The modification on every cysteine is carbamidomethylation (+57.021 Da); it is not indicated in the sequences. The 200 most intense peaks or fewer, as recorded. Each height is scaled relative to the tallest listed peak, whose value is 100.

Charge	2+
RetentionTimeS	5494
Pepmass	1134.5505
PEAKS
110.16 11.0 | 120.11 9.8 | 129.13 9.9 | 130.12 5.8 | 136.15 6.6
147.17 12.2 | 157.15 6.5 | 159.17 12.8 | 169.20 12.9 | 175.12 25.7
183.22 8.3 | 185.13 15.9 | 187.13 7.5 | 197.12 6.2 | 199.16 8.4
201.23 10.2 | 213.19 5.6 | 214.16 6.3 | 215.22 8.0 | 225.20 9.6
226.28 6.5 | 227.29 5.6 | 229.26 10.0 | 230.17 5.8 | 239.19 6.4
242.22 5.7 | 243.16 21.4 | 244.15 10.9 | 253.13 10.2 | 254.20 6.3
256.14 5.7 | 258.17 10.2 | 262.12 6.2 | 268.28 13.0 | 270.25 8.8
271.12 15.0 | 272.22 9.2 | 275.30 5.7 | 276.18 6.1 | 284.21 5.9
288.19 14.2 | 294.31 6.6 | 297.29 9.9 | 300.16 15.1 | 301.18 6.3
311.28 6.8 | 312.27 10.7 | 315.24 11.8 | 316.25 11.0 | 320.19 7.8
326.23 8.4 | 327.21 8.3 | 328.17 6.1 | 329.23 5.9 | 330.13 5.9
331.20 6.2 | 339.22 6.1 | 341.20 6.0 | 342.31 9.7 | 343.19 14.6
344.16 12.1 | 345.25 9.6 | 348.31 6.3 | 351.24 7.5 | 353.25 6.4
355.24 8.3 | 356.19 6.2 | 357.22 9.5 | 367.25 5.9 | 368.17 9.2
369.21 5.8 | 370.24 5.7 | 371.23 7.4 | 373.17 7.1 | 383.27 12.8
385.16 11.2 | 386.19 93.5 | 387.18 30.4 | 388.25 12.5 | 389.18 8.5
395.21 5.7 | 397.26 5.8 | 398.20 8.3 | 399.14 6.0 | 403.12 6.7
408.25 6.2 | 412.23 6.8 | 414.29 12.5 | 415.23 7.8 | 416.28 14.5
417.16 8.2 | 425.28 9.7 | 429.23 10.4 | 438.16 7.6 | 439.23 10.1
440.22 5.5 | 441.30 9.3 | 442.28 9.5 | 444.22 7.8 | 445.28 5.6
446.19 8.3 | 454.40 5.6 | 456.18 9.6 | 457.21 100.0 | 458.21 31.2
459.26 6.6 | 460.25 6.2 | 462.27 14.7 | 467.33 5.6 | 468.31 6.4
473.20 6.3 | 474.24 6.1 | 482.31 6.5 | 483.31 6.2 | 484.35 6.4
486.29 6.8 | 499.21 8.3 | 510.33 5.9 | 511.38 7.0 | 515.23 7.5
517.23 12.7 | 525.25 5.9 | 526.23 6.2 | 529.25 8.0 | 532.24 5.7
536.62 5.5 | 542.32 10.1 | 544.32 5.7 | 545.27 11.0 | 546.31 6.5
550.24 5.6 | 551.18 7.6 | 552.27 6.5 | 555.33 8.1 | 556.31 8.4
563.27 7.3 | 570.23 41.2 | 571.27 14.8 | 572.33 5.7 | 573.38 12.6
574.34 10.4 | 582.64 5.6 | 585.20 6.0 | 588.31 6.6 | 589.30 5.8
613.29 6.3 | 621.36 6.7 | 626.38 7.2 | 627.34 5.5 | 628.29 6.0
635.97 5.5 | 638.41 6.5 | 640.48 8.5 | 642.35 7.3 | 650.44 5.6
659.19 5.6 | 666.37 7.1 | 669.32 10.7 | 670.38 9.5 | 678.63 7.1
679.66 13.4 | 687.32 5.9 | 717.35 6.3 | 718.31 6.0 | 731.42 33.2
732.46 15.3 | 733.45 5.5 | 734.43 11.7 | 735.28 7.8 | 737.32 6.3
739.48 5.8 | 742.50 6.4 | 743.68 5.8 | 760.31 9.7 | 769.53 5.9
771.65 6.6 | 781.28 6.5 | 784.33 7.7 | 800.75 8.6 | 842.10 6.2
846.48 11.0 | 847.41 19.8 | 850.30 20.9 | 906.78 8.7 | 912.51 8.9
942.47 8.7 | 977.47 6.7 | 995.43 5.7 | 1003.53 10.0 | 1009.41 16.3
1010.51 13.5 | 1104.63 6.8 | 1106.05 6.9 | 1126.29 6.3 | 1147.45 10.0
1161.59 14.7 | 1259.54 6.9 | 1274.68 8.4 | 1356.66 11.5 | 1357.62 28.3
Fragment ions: 175.12 = y(1) +R; 288.19 = y(2) +L; 416.28 = y(3) +Q; 545.27 = y(4) +E; 731.42 = y(5) +W; 846.48 = y(6) +D; 1356.66 = y(10); 271.12 = b(2) +[Acetyl]-DL; 386.19 = b(3) +D; 457.21 = b(4) +A; 570.23 = b(5) +I; 669.32 = b(6) +V; 912.51 = b(8) +NE; 157.15 = y(1)-H2O; 398.20 = y(3)-H2O; 253.13 = b(2)-H2O; 368.17 = b(3)-H2O; 439.23 = b(4)-H2O; 1104.63 = b(10)-H2O; 243.16 = a(2); 429.23 = a(4); 542.32 = a(5); 1009.41 = y(7) or b(9); 110.16 = imm(H); 136.15 = imm(Y); 159.17 = imm(W); 387.18 = b(3) M+1; 458.21 = b(4) M+1; 571.27 = b(5) M+1; 732.46 = y(5) M+1
Hits:
  [Acetyl]-DLDAIVNEPLHYDWEQLR 0.90
Modifications: acetylation on the N-terminus; Elemental formula: C102H150N26O33; Calculated monoisotopic mass: 2267.0859 Da; Precursor error: +0.3 ppm; Intensity explained: 31%; Observed mass: 2267.086 Da

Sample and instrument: Taxon: Salmonella phage SPN3US. Recorded for this sample: material: cells; medium: M9CA medium with glucose. The protein sample was treated with trypsin for digestion. The mass spectrometer used for acquisition was Orbitrap Fusion Lumos. Low-resolution MS/MS; allow 0.5 m/z on fragment masses.